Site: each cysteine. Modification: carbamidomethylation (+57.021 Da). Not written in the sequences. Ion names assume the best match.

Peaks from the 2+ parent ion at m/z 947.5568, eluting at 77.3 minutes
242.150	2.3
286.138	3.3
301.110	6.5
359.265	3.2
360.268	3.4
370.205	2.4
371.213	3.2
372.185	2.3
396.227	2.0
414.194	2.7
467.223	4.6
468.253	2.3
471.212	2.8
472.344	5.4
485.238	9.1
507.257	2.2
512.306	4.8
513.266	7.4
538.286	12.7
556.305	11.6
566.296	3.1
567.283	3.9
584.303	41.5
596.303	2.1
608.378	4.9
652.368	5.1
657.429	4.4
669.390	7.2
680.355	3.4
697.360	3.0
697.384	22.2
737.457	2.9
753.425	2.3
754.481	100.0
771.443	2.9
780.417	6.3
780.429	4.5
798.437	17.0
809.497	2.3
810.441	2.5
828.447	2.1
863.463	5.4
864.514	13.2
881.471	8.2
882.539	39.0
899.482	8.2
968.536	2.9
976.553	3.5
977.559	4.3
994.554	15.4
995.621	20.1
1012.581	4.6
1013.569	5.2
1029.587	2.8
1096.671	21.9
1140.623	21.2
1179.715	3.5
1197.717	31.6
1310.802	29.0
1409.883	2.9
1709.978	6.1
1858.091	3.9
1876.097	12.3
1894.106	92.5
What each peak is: y3 = 359.265 | y4 = 472.344 | y6 = 657.429 | y7 = 754.481 | y8 = 882.539 | y9 = 995.621 | y10 = 1096.671 | y11 = 1197.717 | y12 = 1310.802 | y13 = 1409.883 | y16 = 1709.978 | b3 = 242.150 | b4 = 370.205 | b5 = 485.238 | b6 = 584.303 | b7 = 697.384 | b8 = 798.437 | b9 = 899.482 | b11 = 1140.623 | y7-NH3 = 737.457 | y11-H2O = 1179.715 | b5-H2O = 467.223 | b6-H2O = 566.296 | b7-NH3 = 680.355 | b8-H2O = 780.429 | b9-H2O = 881.471 | b10-H2O = 994.554 | a6 = 556.305 | a7 = 669.390 | precursor = 1894.106 | int. LQPG = 396.227 | int. PGQLLV = 608.378
Leading candidate: AIGQDVLTTLQPGQLLVK
Confidence: 99%
Matched intensity: 79%
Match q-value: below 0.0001
Residues the ladder does not order: A1-I2, G13-Q14, L16-K18

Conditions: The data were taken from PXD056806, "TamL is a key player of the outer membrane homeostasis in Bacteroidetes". Sample from Flavobacterium johnsoniae. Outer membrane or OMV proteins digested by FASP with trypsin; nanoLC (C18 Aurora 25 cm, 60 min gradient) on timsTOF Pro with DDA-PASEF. Sample details: medium: CYE medium. Protein digestion was performed with trypsin. Instrument = timsTOF Pro.